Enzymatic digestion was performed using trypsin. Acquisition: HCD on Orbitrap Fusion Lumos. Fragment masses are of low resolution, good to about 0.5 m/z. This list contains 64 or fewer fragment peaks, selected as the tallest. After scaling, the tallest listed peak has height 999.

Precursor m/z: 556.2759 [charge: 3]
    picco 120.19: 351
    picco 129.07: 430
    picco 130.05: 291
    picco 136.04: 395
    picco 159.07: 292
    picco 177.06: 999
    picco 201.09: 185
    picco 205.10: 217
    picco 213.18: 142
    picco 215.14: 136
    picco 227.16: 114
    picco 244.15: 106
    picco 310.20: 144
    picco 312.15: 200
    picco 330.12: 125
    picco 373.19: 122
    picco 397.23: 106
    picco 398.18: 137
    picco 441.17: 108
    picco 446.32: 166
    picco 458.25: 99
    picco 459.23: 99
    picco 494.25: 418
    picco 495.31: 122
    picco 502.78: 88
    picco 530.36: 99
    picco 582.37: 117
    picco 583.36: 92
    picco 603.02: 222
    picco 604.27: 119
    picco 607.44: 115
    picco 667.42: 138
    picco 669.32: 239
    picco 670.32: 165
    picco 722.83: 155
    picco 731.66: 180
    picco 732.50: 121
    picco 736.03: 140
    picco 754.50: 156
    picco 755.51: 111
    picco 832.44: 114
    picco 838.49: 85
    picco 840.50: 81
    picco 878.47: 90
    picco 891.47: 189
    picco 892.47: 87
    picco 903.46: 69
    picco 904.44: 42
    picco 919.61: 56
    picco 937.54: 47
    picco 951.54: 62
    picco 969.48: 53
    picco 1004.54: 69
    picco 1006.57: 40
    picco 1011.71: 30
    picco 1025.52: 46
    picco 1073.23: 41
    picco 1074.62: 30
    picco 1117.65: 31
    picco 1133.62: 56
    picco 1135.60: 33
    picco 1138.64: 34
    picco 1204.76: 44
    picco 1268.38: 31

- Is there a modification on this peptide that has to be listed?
  No modifications to list.

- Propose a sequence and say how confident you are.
  #1 GFEEAEIHFLPSYK: confident, 99%

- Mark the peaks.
  120.19 → immonium F
129.07 → y1-H2O
136.04 → immonium Y
177.06 → a2
205.10 → b2
310.20 → y2
397.23 → y3
446.32 → y7++
494.25 → y4
495.31 → y4 isotope
502.78 → y8++
603.02 → y10++
607.44 → y5
667.42 → y11++
722.83 → y12-H2O++
754.50 → y6
891.47 → y7
892.47 → y7 isotope
1004.54 → y8
1133.62 → y9
1204.76 → y10

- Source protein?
  Phosphatidylinositol polyphosphate 5-phosphatase type IV (Inpp5e, Q9JII1), residues 525 to 538.

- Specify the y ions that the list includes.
  y2, y3, y4, y5, y6, y7, y8, y9, y10 and y11.